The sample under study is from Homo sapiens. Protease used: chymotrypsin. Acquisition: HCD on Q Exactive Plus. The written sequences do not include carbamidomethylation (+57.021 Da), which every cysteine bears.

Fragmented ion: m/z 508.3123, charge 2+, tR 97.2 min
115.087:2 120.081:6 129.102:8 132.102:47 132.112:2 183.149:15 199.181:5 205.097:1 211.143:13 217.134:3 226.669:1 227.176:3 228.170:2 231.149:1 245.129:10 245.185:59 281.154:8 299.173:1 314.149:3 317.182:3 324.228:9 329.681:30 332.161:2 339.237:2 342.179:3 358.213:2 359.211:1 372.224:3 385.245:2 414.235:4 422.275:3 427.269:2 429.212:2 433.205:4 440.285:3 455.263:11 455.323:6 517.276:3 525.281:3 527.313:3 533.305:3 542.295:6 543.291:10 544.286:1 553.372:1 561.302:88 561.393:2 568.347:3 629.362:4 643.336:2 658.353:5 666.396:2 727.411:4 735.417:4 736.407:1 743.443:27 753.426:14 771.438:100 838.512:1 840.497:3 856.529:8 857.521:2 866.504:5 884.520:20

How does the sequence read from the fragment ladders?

Converting the precursor at m/z 508.3123 (2+) to neutral mass gives 1014.610 Da.

From a start of water plus a proton (19.018), the y ions read from the C-terminal end:
y1 132.102: +113.084 = L/I
y2 245.185: +113.083 = L/I
y4 455.323: +210.138 = a gap that fits L/I + P (order open)
What is left from the last y ion to MH+: 560.29 = an unresolved gap

b-ion series, N-terminus onward, starting at 1.007 (a proton):
b ion 317.182: +316.175 = an unresolved gap
b ion 414.235: +97.053 = P
b ion 561.302: +147.067 = F
b ion 658.353: +97.051 = P
b ion 771.438: +113.085 = L/I
b ion 884.520: +113.082 = L/I
MH+ minus water minus the last b ion: 113.09 = L/I

Sequence with mass gaps: [316.175]PFPLLL. Read L as L or I.

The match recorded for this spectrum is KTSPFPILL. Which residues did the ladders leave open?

KTS accounts for the 316.175 gap (calc. 316.175).
Peptide mass: 1014.611 Da (calculated).

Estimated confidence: 99%
Peak assignments:
120.081: immonium F
132.102: y1
183.149: internal PI-CO
211.143: internal PI
217.134: internal PF-CO
227.176: y2-H2O
245.129: internal PF
245.185: y2
281.154: b5++
299.173: b3-H2O
314.149: internal SPF-H2O
317.182: b3
324.228: internal PIL
329.681: b6++
332.161: internal SPF
342.179: internal PFP
358.213: internal FPI
414.235: b4
429.212: internal SPFP
433.205: internal TSPF
455.263: internal PFPI
455.323: y4
533.305: a5
543.291: b5-H2O
561.302: b5
568.347: internal PFPIL
658.353: b6
743.443: a7
753.426: b7-H2O
771.438: b7
856.529: a8
866.504: b8-H2O
884.520: b8